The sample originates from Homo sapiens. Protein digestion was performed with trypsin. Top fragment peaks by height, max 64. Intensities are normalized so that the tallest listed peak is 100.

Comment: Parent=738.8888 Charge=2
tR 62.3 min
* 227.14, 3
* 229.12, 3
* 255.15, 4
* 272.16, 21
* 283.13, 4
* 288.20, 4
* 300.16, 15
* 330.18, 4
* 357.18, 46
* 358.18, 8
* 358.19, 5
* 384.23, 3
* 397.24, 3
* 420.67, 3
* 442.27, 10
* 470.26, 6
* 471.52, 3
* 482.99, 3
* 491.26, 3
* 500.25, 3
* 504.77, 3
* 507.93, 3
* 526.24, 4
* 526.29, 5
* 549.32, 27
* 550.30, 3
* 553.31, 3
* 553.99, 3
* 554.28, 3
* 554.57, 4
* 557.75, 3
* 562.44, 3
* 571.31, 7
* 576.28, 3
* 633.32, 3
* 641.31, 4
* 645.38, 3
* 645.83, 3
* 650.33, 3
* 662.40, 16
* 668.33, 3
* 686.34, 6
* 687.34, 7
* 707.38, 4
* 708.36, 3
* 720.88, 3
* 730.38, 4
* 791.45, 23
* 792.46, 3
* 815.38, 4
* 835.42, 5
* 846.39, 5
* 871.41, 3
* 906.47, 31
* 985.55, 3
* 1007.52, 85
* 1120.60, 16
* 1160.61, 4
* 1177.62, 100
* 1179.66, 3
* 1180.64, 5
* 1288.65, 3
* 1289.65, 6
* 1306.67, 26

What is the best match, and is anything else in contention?
[Carbamidomethyl]-LEGLTDEINFLR
How sure: 0.85

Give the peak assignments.
272.16 a2; 288.20 y2; 300.16 b2; 357.18 b3; 442.27 a4; 470.26 b4; 549.32 y4; 571.31 b5; 645.38 y5-NH3; 662.40 y5; 668.33 b6-H2O; 686.34 b6; 730.38 precursor-NH3++; 791.45 y6; 815.38 b7; 906.47 y7; 1007.52 y8; 1120.60 y9; 1160.61 y10-NH3; 1177.62 y10; 1288.65 y11-H2O; 1306.67 y11

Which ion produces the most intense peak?
m/z 1177.62 is assigned as y10, that is, the last 10 residues (GLTDEINFLR), charge 1+.

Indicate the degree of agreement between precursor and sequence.
The error is +0.7 ppm relative to the theoretical m/z of 738.8883.

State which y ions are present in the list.
y2, y4, y5, y6, y7, y8, y9, y10 and y11.

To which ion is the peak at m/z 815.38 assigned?
The signal at m/z 815.38 is annotated b7: the first 7 residues (LEGLTDE), charge 1+.